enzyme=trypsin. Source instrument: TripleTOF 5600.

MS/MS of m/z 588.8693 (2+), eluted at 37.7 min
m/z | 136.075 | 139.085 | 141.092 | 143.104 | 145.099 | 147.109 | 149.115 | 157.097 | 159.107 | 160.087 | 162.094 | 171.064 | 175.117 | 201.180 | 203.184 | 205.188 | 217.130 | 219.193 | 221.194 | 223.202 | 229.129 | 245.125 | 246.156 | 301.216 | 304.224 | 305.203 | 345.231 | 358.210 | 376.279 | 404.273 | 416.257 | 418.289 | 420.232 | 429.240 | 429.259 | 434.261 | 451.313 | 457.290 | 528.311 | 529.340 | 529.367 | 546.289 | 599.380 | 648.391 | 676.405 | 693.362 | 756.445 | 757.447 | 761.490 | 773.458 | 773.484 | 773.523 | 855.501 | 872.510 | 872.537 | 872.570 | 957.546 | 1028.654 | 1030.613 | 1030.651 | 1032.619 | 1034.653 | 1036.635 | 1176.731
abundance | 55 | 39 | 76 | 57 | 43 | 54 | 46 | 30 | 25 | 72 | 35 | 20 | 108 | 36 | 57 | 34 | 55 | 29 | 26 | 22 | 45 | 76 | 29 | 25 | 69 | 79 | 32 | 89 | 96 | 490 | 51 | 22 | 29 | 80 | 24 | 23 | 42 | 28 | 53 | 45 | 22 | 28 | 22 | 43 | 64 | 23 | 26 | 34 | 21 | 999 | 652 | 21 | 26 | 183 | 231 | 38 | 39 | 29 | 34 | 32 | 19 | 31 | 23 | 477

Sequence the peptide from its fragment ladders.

From precursor m/z 588.8693 and charge 2+, the neutral mass comes to 1175.724 Da.

y series, C-terminal end first, starting from the mass of water plus a proton (19.018):
y1 175.117: +156.099 = R
y2 246.156: +71.039 = A
y4 416.257: +170.101 = a gap that could be A + V, or G + L/I
y5 529.340: +113.083 = L/I
y6 676.405: +147.065 = F
y7 773.458: +97.053 = P
Last y -> MH+ (whole peptide): 403.27 = V with the terminal +304.21

b series, read from the N-terminus, starting from a proton (1.007):
b1 404.273: +403.266 = V with the terminal +304.21
b3 648.391: +244.118 = a gap that could be F + P, or L/I + M
b4 761.490: +113.099 = L/I

These steps get as far as [iTRAQ8plex]-VPFL<170.101>AR, leaving the gaps open. L = Leu or Ile.

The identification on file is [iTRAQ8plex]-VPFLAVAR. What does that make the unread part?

The gap of 170.101 is AV, calculated 170.106.
Calculated mass 1175.733 Da; observed 1175.724 Da.

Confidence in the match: almost certain
Ions assigned: 773.458 [y7], 404.273 [b1], 1176.731 [precursor], 175.117 [y1], 376.279 [a1], 358.210 [internal PFL], 676.405 [y6], 528.311 [internal PFLAV], 416.257 [y4], 529.340 [y5], 229.129 [y2-NH3], 648.391 [b3], 246.156 [y2], 756.445 [y7-NH3], 761.490 [b4]